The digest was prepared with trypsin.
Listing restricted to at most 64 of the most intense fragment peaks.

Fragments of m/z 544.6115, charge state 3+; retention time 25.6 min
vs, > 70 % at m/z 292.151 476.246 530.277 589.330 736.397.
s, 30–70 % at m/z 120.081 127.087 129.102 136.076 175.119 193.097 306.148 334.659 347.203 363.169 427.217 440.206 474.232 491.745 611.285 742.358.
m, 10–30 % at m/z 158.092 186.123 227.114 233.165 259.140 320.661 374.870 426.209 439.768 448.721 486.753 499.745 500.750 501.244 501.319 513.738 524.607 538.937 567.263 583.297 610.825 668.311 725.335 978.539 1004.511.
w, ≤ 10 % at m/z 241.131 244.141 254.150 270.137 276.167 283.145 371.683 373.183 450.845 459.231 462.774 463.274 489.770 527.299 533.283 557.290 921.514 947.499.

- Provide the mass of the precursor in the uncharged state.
  1630.813 Da, where the mass equals 3 times (m/z − 1.00728).

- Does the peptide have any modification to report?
  Yes, it bears carbamylation on K8.

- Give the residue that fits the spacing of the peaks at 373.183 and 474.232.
  It works out to 101.049, which fits threonine (T) (residue mass 101.048).

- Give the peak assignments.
  120.081 [immonium F], 158.092 [y1-NH3], 175.119 [y1], 227.114 [b2-NH3], 244.141 [b2], 259.140 [y2-NH3], 276.167 [y2], 306.148 [b5^2], 334.659 [b6^2], 347.203 [y3], 363.169 [b7^2], 373.183 [b3], 440.206 [b8-NH3^2], 448.721 [b8^2], 474.232 [b4], 476.246 [y4], 513.738 [b9-NH3^2], 538.937 [precursor-NH3^3], 583.297 [a5], 589.330 [y5], 611.285 [b5], 668.311 [b6], 725.335 [b7], 736.397 [y6], 947.499 [y8-NH3], 1004.511 [y9-NH3]

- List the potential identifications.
    SRETHGGK[Carbamyl]FLEATR - highly likely

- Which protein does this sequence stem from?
  EFHC1 protein (PTSG_07611, F2UH95, Salpingoeca rosetta), residues 454 to 467.

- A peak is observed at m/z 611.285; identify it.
  The annotation at m/z 611.285 is b5, which stands for the first 5 residues (SRETH), charge 1+.